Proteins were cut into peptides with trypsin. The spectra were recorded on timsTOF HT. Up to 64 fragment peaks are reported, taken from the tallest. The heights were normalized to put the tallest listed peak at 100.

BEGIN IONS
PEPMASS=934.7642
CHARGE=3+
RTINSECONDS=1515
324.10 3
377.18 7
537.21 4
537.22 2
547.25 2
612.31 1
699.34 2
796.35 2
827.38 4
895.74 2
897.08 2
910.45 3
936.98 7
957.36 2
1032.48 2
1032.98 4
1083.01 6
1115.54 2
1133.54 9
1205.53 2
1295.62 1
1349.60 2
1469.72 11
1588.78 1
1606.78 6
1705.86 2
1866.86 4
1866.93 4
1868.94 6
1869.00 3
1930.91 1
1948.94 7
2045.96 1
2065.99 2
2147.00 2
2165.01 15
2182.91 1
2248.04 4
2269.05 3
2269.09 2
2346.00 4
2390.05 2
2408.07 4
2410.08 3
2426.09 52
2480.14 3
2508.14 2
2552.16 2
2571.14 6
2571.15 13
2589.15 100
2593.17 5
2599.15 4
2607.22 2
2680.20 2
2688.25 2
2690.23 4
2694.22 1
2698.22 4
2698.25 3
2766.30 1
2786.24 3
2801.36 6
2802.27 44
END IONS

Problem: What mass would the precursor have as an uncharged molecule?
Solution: 2801.271 Da; that is (m/z − 1.00728) times 3.

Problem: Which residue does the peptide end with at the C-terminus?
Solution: Lysine, i.e. K.

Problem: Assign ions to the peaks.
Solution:
612.31 → y6
699.34 → y7
1115.54 → y11
1469.72 → y15
1606.78 → y16
1705.86 → y17
910.45 → y18++
1948.94 → y19
1032.48 → y20++
2165.01 → y21
1083.01 → y21++
1133.54 → y22++
2426.09 → y23
2589.15 → y24
2688.25 → y25
377.18 → b3
537.21 → b4
1588.78 → y16-H2O
1930.91 → y19-H2O
2045.96 → y20-H2O
2147.00 → y21-H2O
2248.04 → y22-H2O
2408.07 → y23-H2O
2571.14 → y24-H2O
2802.27 → p
324.10 → internal-YC[Carbamidomethyl]
1032.98 → y20++ isotope

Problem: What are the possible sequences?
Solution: {"NVYC[Carbamidomethyl]TTDENVHPVGTTSVESGSHSPK": "firm"}

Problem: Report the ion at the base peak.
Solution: m/z 2589.15 = y24; the last 24 residues (YCTTDENVHPVGTTSVESGSHSPK), charge 1+.

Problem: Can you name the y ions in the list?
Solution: y6, y7, y11, y15, y16, y17, y18, y19, y20, y21, y22, y23, y24 and y25.